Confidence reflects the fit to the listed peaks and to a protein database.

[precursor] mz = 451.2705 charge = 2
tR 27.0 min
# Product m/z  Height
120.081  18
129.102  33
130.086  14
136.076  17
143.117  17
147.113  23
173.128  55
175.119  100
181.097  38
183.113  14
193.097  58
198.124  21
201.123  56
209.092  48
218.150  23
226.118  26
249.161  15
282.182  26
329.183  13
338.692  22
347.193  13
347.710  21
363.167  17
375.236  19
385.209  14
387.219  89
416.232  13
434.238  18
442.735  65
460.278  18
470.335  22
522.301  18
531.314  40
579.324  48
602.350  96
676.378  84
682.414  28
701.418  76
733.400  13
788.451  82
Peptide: LSVAALEAK (99%)
Monoisotopic mass: 900.5280 Da
Mass error: -1.8 ppm
Explained intensity: 42%
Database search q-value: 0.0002
Residues whose order the peaks leave open: none
Assignments: 602.350 is y6+, 788.451 is y8+, 701.418 is y7+, 201.123 is b2+, 173.128 is a2+, 531.314 is y5+, 129.102 is y1-H2O+, 282.182 is b3-H2O+, 218.150 is y2+, 147.113 is y1+, 460.278 is y4+, 183.113 is b2-H2O+, 385.209 is int AALE, 130.086 is y1-NH3+, 329.183 is y3-H2O+, 347.193 is y3+

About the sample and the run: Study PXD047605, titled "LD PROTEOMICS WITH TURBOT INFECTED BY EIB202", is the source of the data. The sample analysed here came from Scophthalmus maximus. Sample conditions: material: liver lipid droplets; time: 48 hours post-injection; treatment: PBS injection (control). Protease: trypsin. Note that the data were acquired on Q Exactive HF with HCD fragmentation.